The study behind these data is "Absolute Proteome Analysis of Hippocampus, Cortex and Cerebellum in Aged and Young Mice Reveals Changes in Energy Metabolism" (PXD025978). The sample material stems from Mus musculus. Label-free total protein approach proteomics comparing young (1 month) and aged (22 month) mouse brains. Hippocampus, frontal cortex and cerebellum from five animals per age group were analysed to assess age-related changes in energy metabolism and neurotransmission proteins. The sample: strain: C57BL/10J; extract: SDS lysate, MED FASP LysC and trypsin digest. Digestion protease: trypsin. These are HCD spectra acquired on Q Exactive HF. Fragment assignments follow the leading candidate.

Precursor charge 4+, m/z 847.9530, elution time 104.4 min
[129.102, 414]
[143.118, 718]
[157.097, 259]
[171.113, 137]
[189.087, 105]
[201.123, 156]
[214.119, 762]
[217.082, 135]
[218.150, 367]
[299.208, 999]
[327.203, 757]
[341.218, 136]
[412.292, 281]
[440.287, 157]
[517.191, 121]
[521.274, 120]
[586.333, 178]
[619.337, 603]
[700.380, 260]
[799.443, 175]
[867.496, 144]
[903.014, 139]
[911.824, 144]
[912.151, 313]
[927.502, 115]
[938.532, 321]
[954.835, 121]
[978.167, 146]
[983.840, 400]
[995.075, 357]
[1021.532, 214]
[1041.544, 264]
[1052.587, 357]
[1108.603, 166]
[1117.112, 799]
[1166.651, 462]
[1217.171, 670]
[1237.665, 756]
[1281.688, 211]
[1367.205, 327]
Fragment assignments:
218.15  y2 +AK
586.33  y5 +PRD
700.38  y6 +N
799.44  y7 +V
927.50  y8 +Q
1041.54  y9 +N
521.27  y9^2
1237.67  y11 +PV
619.34  y11^2
867.50  y15^2
903.01  y16^2 +A
938.53  y17^2 +A
995.08  y18^2 +I
1052.59  y19^2 +D
1117.11  y20^2 +E
1166.65  y21^2 +V
1217.17  y22^2 +T
1281.69  y23^2 +E
1367.21  y25^2 +GN
911.82  y25^3
954.84  y26^3 +E
983.84  y27^3 +S
1021.53  y28^3 +I
157.10  b2 +GV
214.12  b3 +G
327.20  b4 +I
440.29  b5 +I
201.12  y2-17
1108.60  y20-17^2
129.10  a2
299.21  a4
412.29  a5
143.12  int GI-28
171.11  int GI
189.09  int SE-28
217.08  int SE
341.22  int LNI
912.15  y25^3 iso1
Best candidate: GVGIISEGNETVEDIAARLNIPVNQVNPRDAK, 99%
Modifications: none
Bonds covered: 22 of 31
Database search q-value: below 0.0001
From protein: Sodium/potassium-transporting ATPase subunit alpha-1 (Atp1a1, Q8VDN2)
Organism: Mus musculus
Precursor neutral mass: 3387.783 Da